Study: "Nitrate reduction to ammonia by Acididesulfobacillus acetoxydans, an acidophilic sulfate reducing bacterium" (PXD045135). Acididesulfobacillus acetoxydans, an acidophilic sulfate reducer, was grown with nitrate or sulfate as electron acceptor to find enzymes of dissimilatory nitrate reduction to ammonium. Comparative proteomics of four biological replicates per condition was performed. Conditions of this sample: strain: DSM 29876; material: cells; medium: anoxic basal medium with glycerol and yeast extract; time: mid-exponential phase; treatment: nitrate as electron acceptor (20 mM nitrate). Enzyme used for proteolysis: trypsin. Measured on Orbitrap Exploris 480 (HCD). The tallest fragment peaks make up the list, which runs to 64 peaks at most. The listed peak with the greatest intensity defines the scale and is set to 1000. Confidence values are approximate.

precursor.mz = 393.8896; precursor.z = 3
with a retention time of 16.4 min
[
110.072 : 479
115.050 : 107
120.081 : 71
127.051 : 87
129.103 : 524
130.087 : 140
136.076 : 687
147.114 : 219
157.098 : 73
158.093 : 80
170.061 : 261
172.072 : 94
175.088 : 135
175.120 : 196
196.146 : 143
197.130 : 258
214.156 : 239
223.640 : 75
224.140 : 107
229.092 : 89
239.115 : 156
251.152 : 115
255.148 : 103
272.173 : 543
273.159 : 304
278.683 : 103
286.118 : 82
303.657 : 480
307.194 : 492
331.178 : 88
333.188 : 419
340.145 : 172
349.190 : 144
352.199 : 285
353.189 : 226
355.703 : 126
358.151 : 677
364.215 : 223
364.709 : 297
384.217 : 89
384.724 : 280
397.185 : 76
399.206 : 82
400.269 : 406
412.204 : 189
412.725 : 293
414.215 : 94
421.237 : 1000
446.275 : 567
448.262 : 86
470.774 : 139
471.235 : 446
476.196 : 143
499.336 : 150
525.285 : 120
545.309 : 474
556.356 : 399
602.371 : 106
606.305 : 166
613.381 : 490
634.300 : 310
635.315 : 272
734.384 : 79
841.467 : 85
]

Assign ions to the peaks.
175.120 y1 +R, 333.188 y3 +TG, 446.275 y4 +L, 223.640 y4++, 602.371 y6 +GV, 239.115 b2 +TH, 352.199 b3 +L, 635.315 b6 +PEG, 734.384 b7 +V, 158.093 y1-NH3, 110.072 imm(H)

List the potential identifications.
{"THLPEGVLTGR": 0.99}
Likely co-fragmented peptide: GYHLYVGGNGGVKPR (4+, m/z 394.21): 272.173 y2, 358.151 b3, 400.269 y3, 471.235 b4, 499.336 y4, 556.356 y5, 613.381 y6, 634.300 b5, 841.467 y9